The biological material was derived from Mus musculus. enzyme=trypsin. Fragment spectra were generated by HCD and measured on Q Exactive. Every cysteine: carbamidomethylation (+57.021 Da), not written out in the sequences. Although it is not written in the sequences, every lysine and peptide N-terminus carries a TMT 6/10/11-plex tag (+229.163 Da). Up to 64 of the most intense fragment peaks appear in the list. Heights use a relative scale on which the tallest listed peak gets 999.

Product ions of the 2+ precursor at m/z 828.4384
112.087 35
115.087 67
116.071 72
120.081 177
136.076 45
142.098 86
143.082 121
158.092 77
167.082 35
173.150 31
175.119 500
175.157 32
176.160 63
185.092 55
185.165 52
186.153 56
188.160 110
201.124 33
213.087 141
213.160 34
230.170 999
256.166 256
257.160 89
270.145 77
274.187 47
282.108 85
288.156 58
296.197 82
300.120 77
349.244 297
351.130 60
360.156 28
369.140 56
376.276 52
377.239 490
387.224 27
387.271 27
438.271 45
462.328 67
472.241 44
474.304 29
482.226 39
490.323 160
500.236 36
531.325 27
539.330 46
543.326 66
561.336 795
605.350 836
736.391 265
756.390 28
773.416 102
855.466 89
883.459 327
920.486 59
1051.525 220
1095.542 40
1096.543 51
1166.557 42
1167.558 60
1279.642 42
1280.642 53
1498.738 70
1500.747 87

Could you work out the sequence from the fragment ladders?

The precursor ion (m/z 828.4384, charge 2+) has a neutral mass of 1654.862 Da.

y ladder, starting at 19.018 for water plus a proton, read from the C-terminus:
y1 175.119: +156.101 = R
y2 274.187: +99.068 = V
y3 387.271: +113.084 = L/I
y4 474.304: +87.033 = S
y5 561.336: +87.032 = S
y7 773.416: +212.080 = tentatively D + P, order unknown
y8 920.486: +147.070 = F
y9 1051.525: +131.039 = M
y10 1166.557: +115.032 = D
y11 1279.642: +113.085 = L/I
Gap from the last y ion to MH+: 376.23 = F with the terminal +229.16

Reading from the N-terminal end, the b series starts at a proton (1.007):
b1 377.239: +376.232 = F with the terminal +229.16
b2 490.323: +113.084 = L/I
b3 605.350: +115.027 = D
b4 736.391: +131.041 = M
b5 883.459: +147.068 = F
b7 1095.542: +212.083 = tentatively D + P, order unknown

Result: FLDMF<gap 212.083>SSLVR, incomplete where a mass is shown. Read L as L or I.

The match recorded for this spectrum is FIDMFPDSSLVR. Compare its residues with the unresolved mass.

- PD: calculated 212.080, observed 212.083
The peptide's calculated mass is 1654.859 Da.

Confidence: 99%
Labelled peaks:
tag ion 230.170
b3 605.350
y5 561.336
y1 175.119
b1 377.239
b5 883.459
a1 349.244
b4 736.391
y9 1051.525
imm F 120.081
b2 490.323
int. PD 213.087
y7 773.416
a5 855.466
y2-17 257.160
int. PDS-18 282.108
y1-17 158.092
int. SSL-18 270.145
int. PDS 300.120
a2 462.328
y5-18 543.326
y10 13C 1167.558
y8 920.486
int. SSL 288.156
int. PD-28 185.092
y11 13C 1280.642
int. LV-28 185.165
b7 13C 1096.543
y2 274.187
y10 1166.557
y11 1279.642
b7 1095.542
int. PDSSL 500.236
imm R-17 112.087
int. LV 213.160
int. SL 201.124
y4 474.304
int. IDM 360.156
y7-17 756.390
int. SSLV 387.224
y3 387.271